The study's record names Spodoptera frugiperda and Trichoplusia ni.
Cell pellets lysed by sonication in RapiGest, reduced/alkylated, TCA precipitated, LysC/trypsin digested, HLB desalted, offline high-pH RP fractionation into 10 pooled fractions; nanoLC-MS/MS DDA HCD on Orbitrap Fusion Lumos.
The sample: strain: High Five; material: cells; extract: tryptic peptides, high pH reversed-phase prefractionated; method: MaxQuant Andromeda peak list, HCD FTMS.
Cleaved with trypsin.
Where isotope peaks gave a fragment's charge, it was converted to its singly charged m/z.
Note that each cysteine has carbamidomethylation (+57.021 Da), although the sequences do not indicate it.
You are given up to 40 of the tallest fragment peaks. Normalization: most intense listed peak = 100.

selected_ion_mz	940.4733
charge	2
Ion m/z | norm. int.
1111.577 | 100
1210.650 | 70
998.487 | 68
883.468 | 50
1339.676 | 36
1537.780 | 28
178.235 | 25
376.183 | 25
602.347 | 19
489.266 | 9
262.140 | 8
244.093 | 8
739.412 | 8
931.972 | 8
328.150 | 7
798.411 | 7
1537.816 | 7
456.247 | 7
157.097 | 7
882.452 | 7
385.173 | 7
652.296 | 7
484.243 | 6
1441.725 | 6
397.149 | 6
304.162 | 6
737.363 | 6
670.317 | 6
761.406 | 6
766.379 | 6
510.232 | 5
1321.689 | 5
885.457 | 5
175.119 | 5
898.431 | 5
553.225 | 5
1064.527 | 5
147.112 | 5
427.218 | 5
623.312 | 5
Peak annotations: 147.112 y1, 262.140 y2, 376.183 y3, 489.266 y4, 602.347 y5, 739.412 y6, 883.468 y8, 998.487 y9, 1111.577 y10, 1210.650 y11, 1339.676 y12, 1537.780 y14, 157.097 b2, 670.317 b7, 882.452 b9, 1321.689 y12-H2O, 652.296 b7-H2O, 931.972 precursor-NH3(2+), 244.093 internal GEG, 328.150 internal PTE, 385.173 internal EGPT, 397.149 internal DGSH, 427.218 internal PTEV, 456.247 internal LLND
Best match: VGEGPTEVLDGSHLLNDK (confidence 99%)
Modifications: none; Error: -0.1 ppm; Matched intensity: 82%; Cleavages seen: 13 of 17; Protein match: Diphosphomevalonate decarboxylase (LOC113499532, A0A7E5W5D7); Precursor neutral mass: 1878.932 Da